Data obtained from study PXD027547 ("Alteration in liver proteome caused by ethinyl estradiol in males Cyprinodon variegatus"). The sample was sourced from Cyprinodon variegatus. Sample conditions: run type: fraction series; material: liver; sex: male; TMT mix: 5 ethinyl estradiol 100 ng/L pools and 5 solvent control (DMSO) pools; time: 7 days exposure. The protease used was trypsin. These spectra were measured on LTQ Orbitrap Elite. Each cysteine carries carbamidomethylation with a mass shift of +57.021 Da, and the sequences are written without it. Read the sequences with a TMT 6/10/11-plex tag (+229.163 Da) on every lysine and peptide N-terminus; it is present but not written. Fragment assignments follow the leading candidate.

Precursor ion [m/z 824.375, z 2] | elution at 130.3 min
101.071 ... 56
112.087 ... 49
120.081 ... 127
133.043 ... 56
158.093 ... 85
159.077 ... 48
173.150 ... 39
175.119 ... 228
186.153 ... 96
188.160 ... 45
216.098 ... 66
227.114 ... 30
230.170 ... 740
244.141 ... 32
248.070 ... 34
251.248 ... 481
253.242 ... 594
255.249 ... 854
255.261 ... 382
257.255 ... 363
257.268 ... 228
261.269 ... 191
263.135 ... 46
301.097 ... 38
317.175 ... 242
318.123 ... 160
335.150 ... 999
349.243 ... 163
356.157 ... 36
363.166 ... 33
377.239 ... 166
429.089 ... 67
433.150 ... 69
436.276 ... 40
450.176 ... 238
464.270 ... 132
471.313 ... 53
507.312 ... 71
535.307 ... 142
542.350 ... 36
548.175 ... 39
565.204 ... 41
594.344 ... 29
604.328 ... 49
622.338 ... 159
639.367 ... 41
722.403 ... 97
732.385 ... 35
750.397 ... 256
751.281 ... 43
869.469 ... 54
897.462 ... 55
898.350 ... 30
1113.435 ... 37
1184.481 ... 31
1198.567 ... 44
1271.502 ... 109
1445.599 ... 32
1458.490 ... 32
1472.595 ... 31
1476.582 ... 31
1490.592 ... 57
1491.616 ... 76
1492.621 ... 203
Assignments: 175.119 [y(1)] | 335.150 [y(2)] | 450.176 [y(3)] | 565.204 [y(4)] | 751.281 [y(5)] | 898.350 [y(6)] | 1113.435 [y(8)] | 1184.481 [y(9)] | 1271.502 [y(10)] | 377.239 [b(1)] | 464.270 [b(2)] | 535.307 [b(3)] | 622.338 [b(4)] | 750.397 [b(5)] | 897.462 [b(6)] | 1198.567 [b(8)] | 158.093 [y(1)-NH3] | 318.123 [y(2)-NH3] | 433.150 [y(3)-NH3] | 548.175 [y(4)-NH3] | 604.328 [b(4)-H2O] | 732.385 [b(5)-H2O] | 349.243 [a(1)] | 436.276 [a(2)] | 507.312 [a(3)] | 594.344 [a(4)] | 722.403 [a(5)] | 869.469 [a(6)] | 363.166 [int. SQF] | 101.071 [Q immonium] | 112.087 [R-NH3 immonium] | 120.081 [F immonium] | 133.043 [C(cam) immonium] | 230.170 [whole tag]
Best candidate: FSASQFWDDCR (prob. 99%)
Elemental formula: C70[13C]4H103N18[15N]O22S; Monoisotopic mass: 1646.7350 Da; Explained intensity: 51%; Backbone bonds with an ion: 10 of 10; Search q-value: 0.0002; Observed mass: 1646.735 Da